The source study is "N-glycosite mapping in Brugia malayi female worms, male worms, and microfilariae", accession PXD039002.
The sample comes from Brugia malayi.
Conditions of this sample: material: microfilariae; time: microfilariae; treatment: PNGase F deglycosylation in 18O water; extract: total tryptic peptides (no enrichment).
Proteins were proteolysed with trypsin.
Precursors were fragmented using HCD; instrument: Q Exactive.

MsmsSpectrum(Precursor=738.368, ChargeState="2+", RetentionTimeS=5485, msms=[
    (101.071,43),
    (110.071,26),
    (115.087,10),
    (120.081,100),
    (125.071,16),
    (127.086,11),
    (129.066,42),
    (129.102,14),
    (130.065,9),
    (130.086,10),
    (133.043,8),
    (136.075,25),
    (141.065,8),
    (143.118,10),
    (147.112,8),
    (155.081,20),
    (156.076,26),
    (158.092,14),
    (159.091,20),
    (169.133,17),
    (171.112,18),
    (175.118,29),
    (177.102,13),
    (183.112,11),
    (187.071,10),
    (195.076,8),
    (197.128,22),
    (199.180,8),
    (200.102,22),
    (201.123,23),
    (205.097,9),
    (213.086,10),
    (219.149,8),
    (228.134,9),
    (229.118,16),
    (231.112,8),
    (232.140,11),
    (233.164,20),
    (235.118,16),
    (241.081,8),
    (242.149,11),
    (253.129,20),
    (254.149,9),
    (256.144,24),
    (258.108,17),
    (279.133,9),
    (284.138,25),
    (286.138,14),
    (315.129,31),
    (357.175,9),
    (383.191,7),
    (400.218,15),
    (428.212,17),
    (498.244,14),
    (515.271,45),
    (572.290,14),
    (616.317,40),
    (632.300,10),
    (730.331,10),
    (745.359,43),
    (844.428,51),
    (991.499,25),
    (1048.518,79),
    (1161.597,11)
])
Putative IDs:
- GAADLGFVETPWGR, probability 99%
PTMs: none
Formula: C67H98N18O20
Monoisotopic mass: 1474.7205 Da
Share of listed intensity explained: 67%
Bond coverage: 11 of 13
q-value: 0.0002
Source protein: Bm5673 (bma-rbm-5, A0A0H5S442)
Measured neutral mass: 1474.721 Da
What each peak is: 120.081 immonium F, 1048.518 y9, 844.428 y7, 515.271 y4, 101.071 a2, 745.359 y6, 129.066 b2, 616.317 y5, 315.129 b4, 175.118 y1, 991.499 y8, 284.138 int. PW, 256.144 int. PW-CO, 201.123 int. DL-CO, 200.102 b3, 159.091 immonium W, 171.112 int. LG, 258.108 int. AAD, 428.212 b5, 229.118 int. DL, 400.218 a5, 498.244 y4-NH3, 286.138 int. DLG, 158.092 y1-NH3, 177.102 int. GF-CO, 1161.597 y10, 232.140 y2, 187.071 int. AD, 632.300 b7, 143.118 int. LG-CO, 205.097 int. GF, 357.175 int. ADLG